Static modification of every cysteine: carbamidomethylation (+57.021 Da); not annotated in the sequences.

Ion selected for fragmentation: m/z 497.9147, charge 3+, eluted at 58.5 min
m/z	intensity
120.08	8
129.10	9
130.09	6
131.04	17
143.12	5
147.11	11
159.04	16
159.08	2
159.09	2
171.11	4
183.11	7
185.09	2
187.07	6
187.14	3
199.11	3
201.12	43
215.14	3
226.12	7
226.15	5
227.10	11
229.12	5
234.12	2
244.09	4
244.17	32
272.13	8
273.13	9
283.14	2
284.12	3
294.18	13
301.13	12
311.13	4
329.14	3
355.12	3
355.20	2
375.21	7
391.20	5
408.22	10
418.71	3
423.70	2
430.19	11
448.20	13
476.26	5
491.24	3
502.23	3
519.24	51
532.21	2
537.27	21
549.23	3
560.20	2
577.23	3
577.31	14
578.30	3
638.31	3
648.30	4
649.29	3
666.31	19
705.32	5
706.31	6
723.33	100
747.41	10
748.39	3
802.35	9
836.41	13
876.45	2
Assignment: HYFAPEGLTTMPK - 0.99
Modified residues: none
Formula: C69H102N16O19S
Calculated mass: 1490.7228 Da
Precursor mass error: -0.3 ppm
Explained intensity: 34%
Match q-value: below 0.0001
From protein: Inter-alpha-trypsin inhibitor heavy chain H4 (ITIH4, Q14624)
Position in protein: 261-273
Organism: Homo sapiens
Assigned peaks: {"immonium F": 120.08, "y1-H2O": 129.10, "y1-NH3": 130.09, "y1": 147.11, "y2-H2O": 226.15, "y2": 244.17, "a2": 273.13, "internal-PEG": 284.12, "b2": 301.13, "y3": 375.21, "b3-H2O": 430.19, "b3": 448.20, "y4": 476.26, "a4": 491.24, "b4": 519.24, "y7": 747.41, "b7": 802.35, "y8": 876.45}

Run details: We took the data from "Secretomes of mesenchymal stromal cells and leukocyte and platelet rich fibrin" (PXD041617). The sample was prepared from Homo sapiens. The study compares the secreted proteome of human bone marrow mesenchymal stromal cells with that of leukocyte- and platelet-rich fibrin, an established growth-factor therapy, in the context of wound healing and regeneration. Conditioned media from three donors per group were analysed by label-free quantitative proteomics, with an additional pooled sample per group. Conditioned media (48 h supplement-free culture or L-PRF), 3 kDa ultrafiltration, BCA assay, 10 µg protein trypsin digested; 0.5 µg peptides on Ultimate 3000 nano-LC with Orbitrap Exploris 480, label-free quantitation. Sample conditions: material: L-PRF conditioned medium; extract: conditioned medium, 3 kDa ultrafiltration. Digest: trypsin. Precursor fragmentation: HCD.